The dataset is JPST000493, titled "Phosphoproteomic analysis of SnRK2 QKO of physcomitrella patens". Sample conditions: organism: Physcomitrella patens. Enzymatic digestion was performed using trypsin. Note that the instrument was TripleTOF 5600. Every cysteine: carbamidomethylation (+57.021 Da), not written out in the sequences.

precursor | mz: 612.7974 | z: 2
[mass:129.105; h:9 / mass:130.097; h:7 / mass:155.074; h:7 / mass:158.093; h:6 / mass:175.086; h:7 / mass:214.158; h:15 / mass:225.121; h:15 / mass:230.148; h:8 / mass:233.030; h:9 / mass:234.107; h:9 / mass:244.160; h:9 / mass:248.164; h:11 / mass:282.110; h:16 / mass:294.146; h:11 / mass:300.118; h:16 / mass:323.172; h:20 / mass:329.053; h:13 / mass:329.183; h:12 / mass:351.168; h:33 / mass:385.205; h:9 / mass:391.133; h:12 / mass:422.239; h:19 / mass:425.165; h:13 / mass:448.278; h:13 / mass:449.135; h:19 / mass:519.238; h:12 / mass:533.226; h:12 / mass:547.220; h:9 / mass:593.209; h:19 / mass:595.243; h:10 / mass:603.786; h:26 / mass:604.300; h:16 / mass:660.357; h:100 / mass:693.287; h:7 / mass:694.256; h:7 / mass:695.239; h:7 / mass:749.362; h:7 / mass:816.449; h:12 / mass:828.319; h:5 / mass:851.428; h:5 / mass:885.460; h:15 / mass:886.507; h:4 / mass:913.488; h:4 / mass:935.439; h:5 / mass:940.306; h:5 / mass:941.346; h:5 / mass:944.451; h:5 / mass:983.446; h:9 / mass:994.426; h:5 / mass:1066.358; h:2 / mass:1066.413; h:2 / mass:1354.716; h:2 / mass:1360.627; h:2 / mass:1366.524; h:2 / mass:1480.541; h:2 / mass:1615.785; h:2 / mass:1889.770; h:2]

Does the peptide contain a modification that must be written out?
Yes. To be listed: phosphorylation on S3.

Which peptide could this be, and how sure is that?
QIS(+79.97)GVPDSITK (0.99)

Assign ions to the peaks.
248.164  y2
448.278  y4
660.357  y6
816.449  y8
983.446  y9
230.148  y2-H2O
225.121  b2-NH3
214.158  a2
282.110  PDS-H2O internal
300.118  PDS internal

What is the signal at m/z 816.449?
Peak m/z 816.449 -> y8: the last 8 residues (GVPDSITK), charge 1+.